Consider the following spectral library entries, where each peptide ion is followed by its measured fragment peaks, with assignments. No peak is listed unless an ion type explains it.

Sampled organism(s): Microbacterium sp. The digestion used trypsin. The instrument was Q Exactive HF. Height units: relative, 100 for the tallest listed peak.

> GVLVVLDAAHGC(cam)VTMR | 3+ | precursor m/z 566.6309
129.102:100 a2
157.097:38 b2
175.119:57 y1
270.182:44 b3
300.153:7 int(LDA)
369.248:8 b4
723.326:38 y6
860.384:32 y7
931.424:13 y8
ID confidence: 99%

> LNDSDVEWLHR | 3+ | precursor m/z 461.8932
102.055:21 E immonium
110.072:23 H immonium
112.087:4 R-NH3 immonium
158.092:5 y1-NH3
159.092:38 W immonium
175.071:14 int(DS-CO)
175.119:100 y1
185.056:21 int(DS-H2O)
187.108:16 int(DV-CO)
200.139:10 a2
201.123:5 int(VE-CO)
202.082:13 int(ND-CO)
203.065:19 int(DS)
211.108:24 b2-NH3
215.102:4 int(DV)
228.135:17 b2
229.119:4 int(VE)
230.077:33 int(ND)
251.151:4 int(LH)
295.152:13 y2-NH3
300.081:28 int(DSD-H2O)
312.178:57 y2
317.109:3 int(NDS)
318.093:29 int(DSD)
413.168:3 b4-NH3
417.162:4 int(DSDV)
425.262:60 y3
432.137:12 int(NDSD)
594.312:4 y4-NH3
611.343:91 y4
722.374:12 y5-H2O
740.385:77 y5
839.455:25 y6
954.487:18 y7
1041.513:20 y8
ID confidence: 99%

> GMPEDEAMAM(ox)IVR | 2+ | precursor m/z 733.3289
102.055:40 E immonium
129.113:15 R immonium
161.074:20 a2
175.119:74 y1
274.185:18 y2
605.343:43 y5
736.378:55 y6
743.419:41 y7-CH4SO
807.420:58 y7
936.466:20 y8
987.493:63 y9-CH4SO
1051.486:100 y9
1116.531:19 y10-CH4SO
1180.531:62 y10
1213.593:21 y11-CH4SO
ID confidence: 98%

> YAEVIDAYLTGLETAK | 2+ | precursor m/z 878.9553
129.103:6 y1-H2O
130.087:4 y1-NH3
136.076:64 Y immonium
147.113:6 y1
185.165:4 int(VI-CO)
201.088:16 int(AE)
201.124:17 y2-NH3
207.113:62 a2
211.107:3 int(EV-H2O)
213.159:3 int(VI)
218.150:6 y2
229.119:21 int(EV)
235.108:97 b2
249.160:3 int(YL-CO)
272.160:5 int(LTG)
277.156:5 int(YL)
300.156:27 int(AEV)
319.198:17 y3
336.156:6 a3
348.192:4 int(AYL)
350.134:7 int(DAY)
364.150:100 b3
401.204:5 int(TGLE)
413.240:3 int(AEVI)
430.231:5 y4-H2O
435.225:20 a4
448.240:14 y4
457.229:3 int(EVID)
463.219:38 b4
548.312:5 a5
561.325:5 y5
576.302:5 b5
618.347:22 y6
691.331:3 b6
719.394:28 y7
832.479:21 y8
995.540:24 y9
1066.577:16 y10
1164.589:4 y11-NH3
1181.608:36 y11
1294.692:25 y12
1393.757:4 y13
ID confidence: 99%